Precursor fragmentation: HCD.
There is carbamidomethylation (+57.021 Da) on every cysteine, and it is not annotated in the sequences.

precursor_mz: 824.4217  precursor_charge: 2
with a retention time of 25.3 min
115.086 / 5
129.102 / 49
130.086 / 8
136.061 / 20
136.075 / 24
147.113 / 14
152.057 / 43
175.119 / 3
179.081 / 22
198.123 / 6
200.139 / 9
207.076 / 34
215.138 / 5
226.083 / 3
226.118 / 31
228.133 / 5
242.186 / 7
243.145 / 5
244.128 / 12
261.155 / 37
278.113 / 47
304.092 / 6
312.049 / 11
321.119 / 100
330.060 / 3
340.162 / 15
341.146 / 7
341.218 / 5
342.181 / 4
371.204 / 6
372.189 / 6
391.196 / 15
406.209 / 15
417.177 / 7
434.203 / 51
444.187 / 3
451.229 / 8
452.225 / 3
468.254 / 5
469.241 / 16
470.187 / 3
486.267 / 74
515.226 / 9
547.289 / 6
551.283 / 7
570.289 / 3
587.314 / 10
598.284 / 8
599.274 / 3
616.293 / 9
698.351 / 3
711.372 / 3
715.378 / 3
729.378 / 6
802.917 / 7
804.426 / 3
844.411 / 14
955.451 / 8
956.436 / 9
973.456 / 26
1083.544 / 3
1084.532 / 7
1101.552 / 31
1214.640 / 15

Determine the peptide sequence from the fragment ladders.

The neutral mass calculated from the precursor m/z 824.4217 and charge 2+ is 1646.829 Da.

y ions read from the C-terminal end; the starting point is water plus a proton (19.018):
y1 147.113: +128.095 = K
y2 261.155: +114.042 = N
y4 486.267: +225.112 = maybe P + Q; order not shown
y5 587.314: +101.047 = T
y6 715.378: +128.064 = Q
y7 844.411: +129.033 = E
y8 973.456: +129.045 = E
y9 1101.552: +128.096 = K
y10 1214.640: +113.088 = L/I
Going from the last y ion to the whole peptide (MH+): 433.20 = a stretch that the mass alone does not identify

Stepping through the b ions from the N-terminus, beginning from a proton (1.007):
b1 207.076: +206.069 = Y with the terminal +43.01
b2 321.119: +114.043 = N
b3 434.203: +113.084 = L/I
b4 547.289: +113.086 = L/I
b6 804.426: +257.137 = maybe E + K, or R + T; order not shown

The steps fix [Carbamyl]-YNLLKEEQT<gap 225.112>NK, where a mass stands for residues that they leave open. L stands for leucine or isoleucine, which have the same mass.

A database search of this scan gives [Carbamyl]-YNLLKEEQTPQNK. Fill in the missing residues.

225.112: PQ, 225.111 by calculation
The peptide's calculated mass is 1646.826 Da.

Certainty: 99%
Fragment matches: [(129.102, "y1-H2O"), (130.086, "y1-NH3"), (136.075, "imm Y"), (147.113, "y1"), (179.081, "a1"), (198.123, "int. PQ-CO"), (200.139, "int. NL-CO"), (207.076, "b1"), (226.118, "int. PQ"), (228.133, "int. NL"), (242.186, "int. LK"), (243.145, "y2-H2O"), (244.128, "y2-NH3"), (261.155, "y2"), (304.092, "b2-NH3"), (321.119, "b2"), (340.162, "int. PQN"), (341.218, "int. NLL"), (371.204, "y3-H2O"), (372.189, "y3-NH3"), (406.209, "a3"), (417.177, "b3-NH3"), (434.203, "b3"), (468.254, "y4-H2O"), (469.241, "y4-NH3"), (486.267, "y4"), (547.289, "b4"), (551.283, "y9²⁺"), (570.289, "y5-NH3"), (587.314, "y5"), (698.351, "y6-NH3"), (715.378, "y6"), (804.426, "b6"), (844.411, "y7"), (955.451, "y8-H2O"), (956.436, "y8-NH3"), (973.456, "y8"), (1083.544, "y9-H2O"), (1084.532, "y9-NH3"), (1101.552, "y9"), (1214.640, "y10")]